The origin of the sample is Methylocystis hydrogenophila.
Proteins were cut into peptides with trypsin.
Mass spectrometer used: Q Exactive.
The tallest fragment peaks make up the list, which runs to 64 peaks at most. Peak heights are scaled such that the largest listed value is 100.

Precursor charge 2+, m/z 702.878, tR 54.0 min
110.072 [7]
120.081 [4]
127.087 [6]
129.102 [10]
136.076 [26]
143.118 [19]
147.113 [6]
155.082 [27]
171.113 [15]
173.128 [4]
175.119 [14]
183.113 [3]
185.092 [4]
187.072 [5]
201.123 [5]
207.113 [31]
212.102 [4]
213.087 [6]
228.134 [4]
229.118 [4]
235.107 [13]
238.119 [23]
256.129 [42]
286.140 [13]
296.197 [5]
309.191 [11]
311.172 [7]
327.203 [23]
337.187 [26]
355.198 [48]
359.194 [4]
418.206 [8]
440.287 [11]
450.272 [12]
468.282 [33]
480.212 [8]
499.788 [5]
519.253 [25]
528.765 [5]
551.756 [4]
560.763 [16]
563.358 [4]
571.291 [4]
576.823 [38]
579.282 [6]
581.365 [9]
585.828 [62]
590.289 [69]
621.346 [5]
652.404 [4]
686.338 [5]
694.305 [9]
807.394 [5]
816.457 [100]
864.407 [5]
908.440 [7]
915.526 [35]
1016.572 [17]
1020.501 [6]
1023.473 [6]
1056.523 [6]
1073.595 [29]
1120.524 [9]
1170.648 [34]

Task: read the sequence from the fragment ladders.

Precursor record: m/z 702.878 | charge 2+ | neutral mass 1403.741 Da.

For the y series, read from the C-terminus and start from water plus a proton (19.018):
y1 175.119: +156.101 = R
y3 418.206: +243.087 = a gap that may be D + Q, or E + N, or G + W (this step gives no order)
y4 519.253: +101.047 = T
y5 590.289: +71.036 = A
y7 816.457: +226.168 = tentatively L/I + L/I
y8 915.526: +99.069 = V
y9 1016.572: +101.046 = T
y10 1073.595: +57.023 = G
y11 1170.648: +97.053 = P
Going from the last y ion to the whole peptide (MH+): 234.10 = a gap that may be A + Y, or F + S, or H + P (this step gives no order)

These singly charged ions give only part of the sequence: [234.10]PGTV[226.168]AT[243.087]R.

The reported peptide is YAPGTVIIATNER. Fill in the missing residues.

234.10: YA, 234.100 by calculation
226.168: II, 226.168 by calculation
243.087: NE, 243.086 by calculation
Total: 1403.741 Da calculated, 1403.741 Da from the precursor.

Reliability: 99%
Fragment ions:
| m/z | ion |
|---|---|
| 175.119 | y1+ +R |
| 418.206 | y3+ +NE |
| 519.253 | y4+ +T |
| 590.289 | y5+ +A |
| 816.457 | y7+ +II |
| 915.526 | y8+ +V |
| 1016.572 | y9+ +T |
| 1073.595 | y10+ +G |
| 1170.648 | y11+ +P |
| 585.828 | y11++ |
| 621.346 | y12++ +A |
| 235.107 | b2+ +YA |
| 499.788 | y9-H2O++ |
| 576.823 | y11-H2O++ |
| 571.291 | b6-H2O+ |
| 207.113 | a2+ |
| 127.087 | internal-PG-CO |
| 155.082 | internal-PG |
| 173.128 | internal-TV-CO |
| 183.113 | internal-TV-H2O |
| 201.123 | internal-TV |
| 238.119 | internal-PGT-H2O |
| 256.129 | internal-PGT |
| 355.198 | internal-PGTV |
| 468.282 | internal-PGTVI |
| 581.365 | internal-PGTVII |
| 136.076 | imm(Y) |